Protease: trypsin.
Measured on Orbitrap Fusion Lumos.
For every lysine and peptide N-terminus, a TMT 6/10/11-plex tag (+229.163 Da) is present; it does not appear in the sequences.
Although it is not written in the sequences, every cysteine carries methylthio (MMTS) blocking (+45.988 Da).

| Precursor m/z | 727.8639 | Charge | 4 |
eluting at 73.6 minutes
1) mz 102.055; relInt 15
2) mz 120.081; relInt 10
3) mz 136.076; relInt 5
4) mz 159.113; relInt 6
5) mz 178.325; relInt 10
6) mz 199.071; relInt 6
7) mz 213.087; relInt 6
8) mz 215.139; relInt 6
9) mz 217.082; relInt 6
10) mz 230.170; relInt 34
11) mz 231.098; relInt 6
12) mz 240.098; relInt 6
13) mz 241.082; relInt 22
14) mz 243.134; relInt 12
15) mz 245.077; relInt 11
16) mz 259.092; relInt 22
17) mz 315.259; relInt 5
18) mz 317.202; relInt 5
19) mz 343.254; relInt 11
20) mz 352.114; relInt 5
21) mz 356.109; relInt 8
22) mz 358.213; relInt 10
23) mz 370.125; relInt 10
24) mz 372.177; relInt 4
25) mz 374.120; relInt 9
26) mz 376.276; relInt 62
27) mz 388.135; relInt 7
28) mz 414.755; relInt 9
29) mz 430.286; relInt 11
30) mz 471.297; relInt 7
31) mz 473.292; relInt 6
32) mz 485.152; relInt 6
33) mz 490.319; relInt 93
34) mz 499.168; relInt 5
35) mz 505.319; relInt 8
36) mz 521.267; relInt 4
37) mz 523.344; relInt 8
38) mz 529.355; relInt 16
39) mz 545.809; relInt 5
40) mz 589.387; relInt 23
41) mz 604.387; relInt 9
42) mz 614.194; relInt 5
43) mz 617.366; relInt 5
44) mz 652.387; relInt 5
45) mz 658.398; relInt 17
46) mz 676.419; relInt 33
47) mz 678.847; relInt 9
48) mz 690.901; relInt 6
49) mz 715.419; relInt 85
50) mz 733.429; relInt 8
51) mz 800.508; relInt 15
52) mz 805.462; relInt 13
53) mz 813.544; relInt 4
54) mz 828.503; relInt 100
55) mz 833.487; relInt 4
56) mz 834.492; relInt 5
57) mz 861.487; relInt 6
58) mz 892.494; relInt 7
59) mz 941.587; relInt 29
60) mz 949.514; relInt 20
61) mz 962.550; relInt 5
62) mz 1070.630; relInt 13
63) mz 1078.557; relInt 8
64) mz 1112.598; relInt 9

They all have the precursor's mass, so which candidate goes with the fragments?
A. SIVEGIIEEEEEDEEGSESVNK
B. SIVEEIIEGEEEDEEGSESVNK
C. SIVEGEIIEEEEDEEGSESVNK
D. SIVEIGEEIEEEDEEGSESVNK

A, namely SIVEGIIEEEEEDEEGSESVNK.

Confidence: 99%
Assigned peaks:
* 102.055 = E immonium
* 199.071 = internal SE-H2O
* 215.139 = internal IE-CO
* 217.082 = internal SE
* 230.170 = intact tag
* 231.098 = internal EE-CO
* 241.082 = internal EE-H2O
* 243.134 = internal IE
* 245.077 = internal ED
* 259.092 = internal EE
* 317.202 = b1+
* 356.109 = internal EED-H2O
* 370.125 = internal EEE-H2O
* 372.177 = internal IEE
* 374.120 = internal EED
* 376.276 = y1+
* 388.135 = internal EEE
* 430.286 = b2+
* 473.292 = y2-NH3+
* 490.319 = y2+
* 529.355 = b3+
* 589.387 = y3+
* 658.398 = b4+
* 676.419 = y4+
* 715.419 = b5+
* 800.508 = a6+
* 805.462 = y5+
* 828.503 = b6+
* 892.494 = y6+
* 941.587 = b7+
* 949.514 = y7+
* 1070.630 = b8+
* 1078.557 = y8+